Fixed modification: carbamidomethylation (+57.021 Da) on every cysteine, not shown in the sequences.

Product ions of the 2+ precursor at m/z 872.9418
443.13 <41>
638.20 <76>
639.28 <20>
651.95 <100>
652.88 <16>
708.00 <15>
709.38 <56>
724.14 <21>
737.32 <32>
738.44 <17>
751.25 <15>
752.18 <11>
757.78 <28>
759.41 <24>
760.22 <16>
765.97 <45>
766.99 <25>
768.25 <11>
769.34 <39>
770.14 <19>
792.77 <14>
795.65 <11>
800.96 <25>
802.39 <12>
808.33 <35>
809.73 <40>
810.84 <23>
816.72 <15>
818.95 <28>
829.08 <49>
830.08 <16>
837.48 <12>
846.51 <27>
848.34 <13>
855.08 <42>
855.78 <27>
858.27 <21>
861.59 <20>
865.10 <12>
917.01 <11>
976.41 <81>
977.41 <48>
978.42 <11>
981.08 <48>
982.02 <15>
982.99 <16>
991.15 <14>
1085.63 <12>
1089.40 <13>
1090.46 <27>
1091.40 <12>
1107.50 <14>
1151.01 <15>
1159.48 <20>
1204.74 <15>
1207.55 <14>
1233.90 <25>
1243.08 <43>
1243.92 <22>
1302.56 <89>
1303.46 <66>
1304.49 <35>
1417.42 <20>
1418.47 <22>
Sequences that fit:
* ITIDPDNPAAVEQYAK: 0.99
Calculated monoisotopic mass: 1743.8679 Da | Explained intensity: 47% | Backbone bonds with an ion: 8 of 15 | Precursor neutral mass: 1743.869 Da
Matched peaks:
* 638.20 = y5
* 737.32 = y6
* 808.33 = y7
* 976.41 = y9
* 1090.46 = y10
* 1302.56 = y12
* 651.95 = y12^2+
* 709.38 = y13^2+
* 765.97 = y14^2+
* 443.13 = b4
* 769.34 = b7
* 1107.50 = b11
* 751.25 = b7-18
* 848.34 = b8-18
* 1089.40 = b11-18
* 639.28 = y5 isotope
* 738.44 = y6 isotope
* 977.41 = y9 isotope
* 1091.40 = y10 isotope
* 1303.46 = y12 isotope

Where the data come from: Protein digestion was performed with trypsin. Spectra were acquired by CID fragmentation. MS2 resolution: low (0.5 m/z tolerance).